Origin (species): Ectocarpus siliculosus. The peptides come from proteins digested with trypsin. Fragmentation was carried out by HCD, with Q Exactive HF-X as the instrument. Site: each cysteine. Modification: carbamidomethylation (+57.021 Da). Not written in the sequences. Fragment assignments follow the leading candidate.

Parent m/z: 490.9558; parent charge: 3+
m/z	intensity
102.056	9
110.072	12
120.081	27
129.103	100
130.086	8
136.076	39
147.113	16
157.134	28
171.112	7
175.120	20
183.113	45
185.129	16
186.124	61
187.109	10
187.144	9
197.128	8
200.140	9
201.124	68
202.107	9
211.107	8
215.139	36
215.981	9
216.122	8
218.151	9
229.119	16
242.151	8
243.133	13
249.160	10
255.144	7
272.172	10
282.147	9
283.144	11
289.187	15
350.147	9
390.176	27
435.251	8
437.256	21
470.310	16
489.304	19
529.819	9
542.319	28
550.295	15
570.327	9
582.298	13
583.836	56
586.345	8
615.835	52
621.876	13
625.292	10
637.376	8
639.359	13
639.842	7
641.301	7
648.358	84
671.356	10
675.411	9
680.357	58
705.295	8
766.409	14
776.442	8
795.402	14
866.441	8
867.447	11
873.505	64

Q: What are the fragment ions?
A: a1 (102.056) | y1-H2O (129.103) | y1-NH3 (130.086) | y1 (147.113) | y2-H2O (200.140) | a2 (201.124) | b2-H2O (211.107) | y2 (218.151) | b2 (229.119) | b3-H2O (282.147) | y3 (289.187) | y9(2+) (437.256) | y5 (489.304) | y11(2+) (529.819) | y13(2+) (621.876) | y7 (675.411) | y9 (873.505)

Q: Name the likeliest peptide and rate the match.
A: EVALGKPTSVTVAAK
Match confidence: confident
Probable co-eluting peptide: LAGLYSAER (2+), giving y1 (175.120) | b2 (185.129) | b3 (242.151) | y5 (625.292) | y7 (795.402) | y8 (866.441)